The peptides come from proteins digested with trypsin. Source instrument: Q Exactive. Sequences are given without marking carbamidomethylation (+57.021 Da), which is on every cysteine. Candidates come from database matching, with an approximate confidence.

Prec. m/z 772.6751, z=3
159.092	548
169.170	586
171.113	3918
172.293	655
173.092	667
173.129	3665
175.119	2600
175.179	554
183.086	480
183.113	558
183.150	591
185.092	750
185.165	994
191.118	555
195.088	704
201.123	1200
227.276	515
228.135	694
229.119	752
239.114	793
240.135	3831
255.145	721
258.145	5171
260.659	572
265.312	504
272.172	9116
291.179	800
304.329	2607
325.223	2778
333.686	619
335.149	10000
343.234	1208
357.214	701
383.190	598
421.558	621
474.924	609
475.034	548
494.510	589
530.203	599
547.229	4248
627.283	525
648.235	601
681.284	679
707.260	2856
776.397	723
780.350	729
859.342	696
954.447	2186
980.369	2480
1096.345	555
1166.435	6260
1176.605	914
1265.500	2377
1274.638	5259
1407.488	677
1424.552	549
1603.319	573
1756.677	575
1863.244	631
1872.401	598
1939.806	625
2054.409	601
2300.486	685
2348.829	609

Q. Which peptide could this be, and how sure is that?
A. IGSIVEEGEHVGESWCPDCR
Match confidence: confident, 99%

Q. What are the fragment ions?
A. y1 (175.119); y2 (335.149); y4 (547.229); y5 (707.260); y7 (980.369); y9 (1166.435); y10 (1265.500); y14++ (859.342); b2 (171.113); b3 (258.145); y4-NH3 (530.203); b3-H2O (240.135); int. SI-CO (173.129); int. SI-H2O (183.113); int. SI (201.123); int. VE (229.119); int. GSIV (357.214); Imm-W (159.092)

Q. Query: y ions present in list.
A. y1, y2, y4, y5, y7, y9, y10 and y14.

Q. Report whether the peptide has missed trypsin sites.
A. Count: 0.